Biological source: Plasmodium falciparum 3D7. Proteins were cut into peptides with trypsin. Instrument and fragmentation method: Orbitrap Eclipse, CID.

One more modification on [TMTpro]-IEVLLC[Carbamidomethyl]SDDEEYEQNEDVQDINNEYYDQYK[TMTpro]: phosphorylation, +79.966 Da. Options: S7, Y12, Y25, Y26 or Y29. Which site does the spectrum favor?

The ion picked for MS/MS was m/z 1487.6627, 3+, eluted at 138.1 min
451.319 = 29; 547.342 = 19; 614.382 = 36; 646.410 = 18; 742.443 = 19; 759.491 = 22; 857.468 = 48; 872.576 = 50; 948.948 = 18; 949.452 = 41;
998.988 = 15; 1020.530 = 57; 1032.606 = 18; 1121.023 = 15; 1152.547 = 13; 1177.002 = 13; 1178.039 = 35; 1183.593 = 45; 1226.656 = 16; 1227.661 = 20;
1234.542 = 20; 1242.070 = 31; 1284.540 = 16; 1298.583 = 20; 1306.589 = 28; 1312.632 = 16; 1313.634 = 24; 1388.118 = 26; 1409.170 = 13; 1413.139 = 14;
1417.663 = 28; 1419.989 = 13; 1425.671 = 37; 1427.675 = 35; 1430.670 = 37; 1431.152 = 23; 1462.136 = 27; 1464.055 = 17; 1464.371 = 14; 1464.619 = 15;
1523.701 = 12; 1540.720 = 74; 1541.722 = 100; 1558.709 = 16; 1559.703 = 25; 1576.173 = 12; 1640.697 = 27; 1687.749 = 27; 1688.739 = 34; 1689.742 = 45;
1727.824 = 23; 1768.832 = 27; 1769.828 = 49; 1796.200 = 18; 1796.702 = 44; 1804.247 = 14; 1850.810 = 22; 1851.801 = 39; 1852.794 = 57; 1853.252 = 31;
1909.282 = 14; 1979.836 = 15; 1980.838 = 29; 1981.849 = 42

S7 accounts for b10 at 1558.709 and b11 at 1687.749, which Y12 cannot do. S7, not Y25, is consistent with y6 at 1183.593, y9 at 1540.720 and b11 at 1687.749. The evidence from y5 at 1020.530, y6 at 1183.593 and y9 at 1540.720 fits S7 and not Y26. The location is S7: [TMTpro]-IEVLLC[Carbamidomethyl]S[Phospho]DDEEYEQNEDVQDINNEYYDQYK[TMTpro].

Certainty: almost certain, 98%
Fragment assignments:
451.319  y1
614.382  y2
742.443  y3
857.468  y4
1020.530  y5
1183.593  y6
1312.632  y7
1540.720  y9
1768.832  y11
948.948  y12++
547.342  b2
646.410  b3
759.491  b4
872.576  b5
1032.606  b6
1558.709  b10
1687.749  b11
1850.810  b12
1979.836  b13
1523.701  y9-NH3
1313.634  y7 isotope
1541.722  y9 isotope
1559.703  b10 isotope
1688.739  b11 isotope
1689.742  b11 2nd isotope
1769.828  y11 isotope
1851.801  b12 isotope
1852.794  b12 2nd isotope
1980.838  b13 isotope
1981.849  b13 2nd isotope